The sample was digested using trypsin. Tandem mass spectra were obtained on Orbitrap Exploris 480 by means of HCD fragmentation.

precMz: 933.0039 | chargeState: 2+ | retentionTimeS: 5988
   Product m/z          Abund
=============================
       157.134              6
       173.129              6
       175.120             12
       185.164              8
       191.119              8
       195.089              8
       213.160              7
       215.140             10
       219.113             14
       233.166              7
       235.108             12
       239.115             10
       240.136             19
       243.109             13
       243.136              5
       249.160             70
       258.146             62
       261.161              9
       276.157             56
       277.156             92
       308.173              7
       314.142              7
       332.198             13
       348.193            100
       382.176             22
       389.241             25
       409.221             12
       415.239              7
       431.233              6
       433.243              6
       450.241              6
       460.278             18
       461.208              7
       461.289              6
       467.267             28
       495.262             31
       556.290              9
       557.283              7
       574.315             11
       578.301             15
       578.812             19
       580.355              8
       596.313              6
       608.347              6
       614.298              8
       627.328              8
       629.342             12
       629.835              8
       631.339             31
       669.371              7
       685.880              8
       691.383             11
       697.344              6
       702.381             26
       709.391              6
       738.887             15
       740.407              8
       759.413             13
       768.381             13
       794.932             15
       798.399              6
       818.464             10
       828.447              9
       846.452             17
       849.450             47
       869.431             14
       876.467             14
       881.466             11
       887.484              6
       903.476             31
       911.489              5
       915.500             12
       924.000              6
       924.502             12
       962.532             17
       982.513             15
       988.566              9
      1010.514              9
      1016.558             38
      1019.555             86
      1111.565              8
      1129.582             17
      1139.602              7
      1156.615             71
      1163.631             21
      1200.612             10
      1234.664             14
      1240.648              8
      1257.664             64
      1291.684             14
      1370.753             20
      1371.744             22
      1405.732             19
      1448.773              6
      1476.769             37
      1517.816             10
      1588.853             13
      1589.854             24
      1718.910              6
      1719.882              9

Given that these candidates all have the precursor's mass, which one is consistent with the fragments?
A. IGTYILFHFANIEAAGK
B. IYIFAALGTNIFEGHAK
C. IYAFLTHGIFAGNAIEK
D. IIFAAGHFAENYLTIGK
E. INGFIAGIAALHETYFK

Answer: C, IYAFLTHGIFAGNAIEK. b and y ion matches: 4 for A, 8 for B, 35 for C, 3 for D and 2 for E.

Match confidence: very high
Ion assignments: 191.12 is internal AF-CO; 195.09 is internal HG; 215.14 is internal LT; 219.11 is internal AF; 233.17 is internal FL-CO; 235.11 is internal YA; 239.12 is internal TH; 243.11 is internal AGN; 243.14 is internal IE; 249.16 is a2; 258.15 is y2-H2O; 261.16 is internal FL; 276.16 is y2; 277.16 is b2; 308.17 is internal HGI; 332.20 is internal AFL; 348.19 is b3; 382.18 is internal YAF; 389.24 is y3; 409.22 is internal LTHG; 433.24 is internal AFLT; 460.28 is y4; 467.27 is a4; 495.26 is b4; 578.81 is y11++; 580.36 is a5; 608.35 is b5; 629.34 is y12++; 631.34 is y6; 685.88 is y13++; 691.38 is b6-H2O; 702.38 is y7; 709.39 is b6; 738.89 is b14++; 759.41 is y14++; 794.93 is y15++; 818.46 is a7; 828.45 is b7-H2O; 846.45 is b7; 849.45 is y8; 876.47 is y16++; 903.48 is b8; 924.00 is precursor-H2O++; 924.50 is precursor-H2O++ M+1; 962.53 is y9; 988.57 is a9; 1016.56 is b9; 1019.56 is y10; 1156.62 is y11; 1163.63 is b10; 1234.66 is b11; 1240.65 is y12-NH3; 1257.66 is y12; 1291.68 is b12; 1370.75 is y13; 1405.73 is b13; 1448.77 is a14; 1476.77 is b14; 1517.82 is y14; 1588.85 is y15; 1589.85 is b15; 1718.91 is b16